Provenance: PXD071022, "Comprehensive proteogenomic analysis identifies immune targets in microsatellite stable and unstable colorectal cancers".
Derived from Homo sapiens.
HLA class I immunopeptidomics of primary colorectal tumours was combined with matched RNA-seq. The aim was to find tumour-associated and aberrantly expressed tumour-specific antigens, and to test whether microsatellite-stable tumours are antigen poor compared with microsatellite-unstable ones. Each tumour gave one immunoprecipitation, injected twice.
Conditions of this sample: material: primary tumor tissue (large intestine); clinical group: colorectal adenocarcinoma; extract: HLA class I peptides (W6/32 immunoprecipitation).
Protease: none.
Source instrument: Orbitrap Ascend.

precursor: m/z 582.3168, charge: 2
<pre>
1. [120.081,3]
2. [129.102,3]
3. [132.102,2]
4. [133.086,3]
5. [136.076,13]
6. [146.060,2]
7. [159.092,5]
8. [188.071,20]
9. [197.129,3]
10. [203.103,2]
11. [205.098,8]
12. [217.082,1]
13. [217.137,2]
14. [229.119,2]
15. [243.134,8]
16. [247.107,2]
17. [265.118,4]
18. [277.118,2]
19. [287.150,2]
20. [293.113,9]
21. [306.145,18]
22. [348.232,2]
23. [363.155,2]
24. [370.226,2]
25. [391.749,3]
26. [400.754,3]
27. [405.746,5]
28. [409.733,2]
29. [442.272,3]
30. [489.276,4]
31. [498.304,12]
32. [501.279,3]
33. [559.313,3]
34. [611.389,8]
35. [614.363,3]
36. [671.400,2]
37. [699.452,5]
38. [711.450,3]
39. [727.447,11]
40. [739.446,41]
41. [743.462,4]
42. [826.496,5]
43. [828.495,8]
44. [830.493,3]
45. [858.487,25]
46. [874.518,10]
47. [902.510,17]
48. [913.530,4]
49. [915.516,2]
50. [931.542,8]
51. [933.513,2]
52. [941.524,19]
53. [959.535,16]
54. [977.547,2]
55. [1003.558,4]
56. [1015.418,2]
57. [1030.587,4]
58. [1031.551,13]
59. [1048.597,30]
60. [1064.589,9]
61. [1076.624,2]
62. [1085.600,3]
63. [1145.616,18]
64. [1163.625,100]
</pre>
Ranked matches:
- DTRKLLMTW	0.99
Mass error: +1.9 ppm | Source protein: Serine/threonine-protein kinase SMG1 (SMG1, Q96Q15) | Organism: Homo sapiens | Observed mass: 1162.619 Da | Order not shown by the fragments: R3-K4
Assigned peaks:
| m/z | ion |
|---|---|
| 159.092 | imm. W |
| 205.098 | y1 |
| 217.082 | b2 |
| 306.145 | y2 |
| 501.279 | b4 |
| 614.363 | b5 |
| 699.452 | a6 |
| 727.447 | b6 |
| 830.493 | a7 |
| 858.487 | b7 |
| 931.542 | a8 |
| 941.524 | b8-H2O |
| 959.535 | b8 |
| 1030.587 | y8-H2O |
| 1048.597 | y8 |
| 1163.625 | prec |